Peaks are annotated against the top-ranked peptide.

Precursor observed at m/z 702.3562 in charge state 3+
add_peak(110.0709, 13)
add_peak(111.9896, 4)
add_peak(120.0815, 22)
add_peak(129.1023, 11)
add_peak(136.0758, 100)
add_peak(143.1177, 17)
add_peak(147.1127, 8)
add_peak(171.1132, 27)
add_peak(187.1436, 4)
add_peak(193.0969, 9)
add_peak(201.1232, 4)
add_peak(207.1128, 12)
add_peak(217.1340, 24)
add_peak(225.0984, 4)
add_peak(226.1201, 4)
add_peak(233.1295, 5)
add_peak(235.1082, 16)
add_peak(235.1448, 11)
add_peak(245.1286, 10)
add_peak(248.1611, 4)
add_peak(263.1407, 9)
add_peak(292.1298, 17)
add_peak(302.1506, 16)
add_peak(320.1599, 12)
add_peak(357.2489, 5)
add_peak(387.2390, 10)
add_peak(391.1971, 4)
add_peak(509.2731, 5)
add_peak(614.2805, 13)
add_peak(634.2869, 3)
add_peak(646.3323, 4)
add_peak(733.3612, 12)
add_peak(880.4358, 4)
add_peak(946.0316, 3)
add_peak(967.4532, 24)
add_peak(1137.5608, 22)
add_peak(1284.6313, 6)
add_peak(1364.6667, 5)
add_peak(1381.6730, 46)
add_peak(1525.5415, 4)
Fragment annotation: {"y1 +K": 147.1127, "y2 +T": 248.1611, "y4 +NF": 509.2731, "y5 +H": 646.3323, "y6 +S": 733.3612, "y7 +F": 880.4358, "y8 +S": 967.4532, "y10 +GI": 1137.5608, "y11 +F": 1284.6313, "y12 +P": 1381.6730, "b2 +IG": 171.1132, "y1-18": 129.1023, "y12-17": 1364.6667, "a2": 143.1177, "int. IS": 201.1232, "int. YA-28": 207.1128, "int. PF-28": 217.1340, "int. SH": 225.0984, "int. YA": 235.1082, "int. VY-28": 235.1448, "int. PF": 245.1286, "int. VY": 263.1407, "int. YAG": 292.1298, "int. PFG": 302.1506, "int. GVY": 320.1599, "int. GVYA": 391.1971, "immonium H": 110.0709, "immonium F": 120.0815, "immonium Y": 136.0758}
Candidates, best first:
#1 IGVYAGYPFGISFSHNFTK | 0.99
Chemical formula: C102H141N23O26
Error: +2.4 ppm
Intensity explained: 88%
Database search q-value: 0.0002
Source protein: Outer membrane protein beta-barrel domain-containing protein (TPE_2800, S5ZRD7)
Location: 36-54
Order not shown by the fragments: I1-G2, V3-Y7, G10-I11, N16-F17

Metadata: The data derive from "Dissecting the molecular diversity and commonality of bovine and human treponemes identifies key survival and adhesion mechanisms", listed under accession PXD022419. Experimental condition: organism: Treponema pedis; material: cell pellet. The protein sample was treated with trypsin for digestion. MS used: Q Exactive.